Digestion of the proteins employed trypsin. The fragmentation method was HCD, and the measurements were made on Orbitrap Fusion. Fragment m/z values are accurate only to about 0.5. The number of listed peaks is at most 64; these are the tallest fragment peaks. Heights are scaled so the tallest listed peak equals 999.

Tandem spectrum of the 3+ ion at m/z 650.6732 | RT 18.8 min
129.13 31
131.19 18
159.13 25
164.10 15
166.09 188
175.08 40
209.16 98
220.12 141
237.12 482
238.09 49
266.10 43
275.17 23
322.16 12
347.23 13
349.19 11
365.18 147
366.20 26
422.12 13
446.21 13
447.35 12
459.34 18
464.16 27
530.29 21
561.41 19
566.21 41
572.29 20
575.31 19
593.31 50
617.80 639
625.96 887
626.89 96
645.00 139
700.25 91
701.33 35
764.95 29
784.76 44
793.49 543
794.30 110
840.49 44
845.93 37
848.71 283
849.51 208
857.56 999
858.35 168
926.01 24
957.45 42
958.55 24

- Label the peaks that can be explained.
  y1: 175.08
y5: 530.29
y10: 957.45
y12++: 625.96
y14++: 764.95
y15++: 793.49
y16++: 857.56
y17++: 926.01
y17+++: 617.80
b2: 237.12
b3: 365.18
b6: 700.25
y16-H2O++: 848.71
b2-NH3: 220.12
a2: 209.16
parent-H2O+++: 645.00
b3 isotope: 366.20
b6 isotope: 701.33
y10 isotope: 958.55

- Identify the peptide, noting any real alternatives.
  * VHQGYDHRGVALSAGVQR [confident, 99%]

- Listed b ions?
  b2, b3 and b6.

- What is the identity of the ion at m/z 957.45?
  m/z 957.45 = y10; the last 10 residues (GVALSAGVQR), charge 1+.

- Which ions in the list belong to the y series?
  y1, y5, y10, y12, y14, y15, y16 and y17.

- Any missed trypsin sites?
  Cleavage was missed after R8, for a total of 1.